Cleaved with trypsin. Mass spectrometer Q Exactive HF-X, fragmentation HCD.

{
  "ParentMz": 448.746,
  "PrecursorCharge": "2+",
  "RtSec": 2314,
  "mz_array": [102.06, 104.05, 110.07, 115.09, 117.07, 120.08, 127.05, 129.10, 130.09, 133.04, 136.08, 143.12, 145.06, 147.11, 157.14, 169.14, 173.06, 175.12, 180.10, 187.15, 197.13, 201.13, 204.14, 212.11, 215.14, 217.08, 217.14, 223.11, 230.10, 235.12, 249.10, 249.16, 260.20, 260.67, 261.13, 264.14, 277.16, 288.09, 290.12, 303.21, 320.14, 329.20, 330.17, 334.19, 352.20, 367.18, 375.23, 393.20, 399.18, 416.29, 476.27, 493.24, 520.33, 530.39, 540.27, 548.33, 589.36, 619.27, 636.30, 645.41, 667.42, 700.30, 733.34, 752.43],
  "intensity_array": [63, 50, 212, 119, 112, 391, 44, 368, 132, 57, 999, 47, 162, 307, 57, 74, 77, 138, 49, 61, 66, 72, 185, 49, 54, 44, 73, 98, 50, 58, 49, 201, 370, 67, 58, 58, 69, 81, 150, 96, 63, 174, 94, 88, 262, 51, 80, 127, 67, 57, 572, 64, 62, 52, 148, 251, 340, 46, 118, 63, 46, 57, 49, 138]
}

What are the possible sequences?
GSYITDIK, very high

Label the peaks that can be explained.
[(136.08, "Imm-Y"), (476.27, "y4"), (260.20, "y2"), (129.10, "y1-H2O"), (589.36, "y5"), (147.11, "y1"), (249.16, "internal-YI-CO"), (145.06, "b2"), (290.12, "b3-H2O"), (752.43, "y6"), (130.09, "y1-NH3"), (117.07, "a2"), (330.17, "internal-ITD"), (375.23, "y3"), (277.16, "internal-YI"), (493.24, "internal-YITD"), (217.08, "internal-TD"), (127.05, "b2-H2O")]
Probably co-isolated: TLHPVPC[Carbamidomethyl]FAM[Oxidation]R, charge 3, m/z 448.90; its peaks: y1 175.12, b2 215.14, b3 352.20, y3 393.20, y4 540.27, b5 548.33, y5 700.30